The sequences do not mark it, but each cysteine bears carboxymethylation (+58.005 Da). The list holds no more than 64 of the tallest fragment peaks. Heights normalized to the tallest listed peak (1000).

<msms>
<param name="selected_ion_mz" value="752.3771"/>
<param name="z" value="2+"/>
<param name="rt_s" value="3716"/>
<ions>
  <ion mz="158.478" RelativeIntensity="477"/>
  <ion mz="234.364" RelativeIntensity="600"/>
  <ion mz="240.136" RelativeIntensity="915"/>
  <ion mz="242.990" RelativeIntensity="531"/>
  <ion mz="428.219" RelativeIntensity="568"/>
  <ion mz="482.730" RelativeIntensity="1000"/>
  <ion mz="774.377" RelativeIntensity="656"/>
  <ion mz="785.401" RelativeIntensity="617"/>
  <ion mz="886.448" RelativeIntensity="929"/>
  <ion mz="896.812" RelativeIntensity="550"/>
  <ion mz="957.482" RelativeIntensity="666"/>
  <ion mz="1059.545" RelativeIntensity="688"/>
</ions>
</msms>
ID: GTVTSTATCVQLHK 60%
Marked peaks: 785.40 y6, 886.45 y7, 957.48 y8, 240.14 b3-H2O, 428.22 b5-H2O

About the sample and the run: The sample originates from Homo sapiens. BioID proximity labelling in immortalized human podocytes with BirA-tagged RhoA, Rac1 and Cdc42 baits. Baits cover wild-type, nucleotide-free and constitutively active forms to map interactors of each nucleotide state. Sample details: material: immortalized podocytes, streptavidin pulldown; treatment: BioID bait Rac1; genotype: wild type. Peptides were generated by digestion with trypsin. Run on Orbitrap Fusion.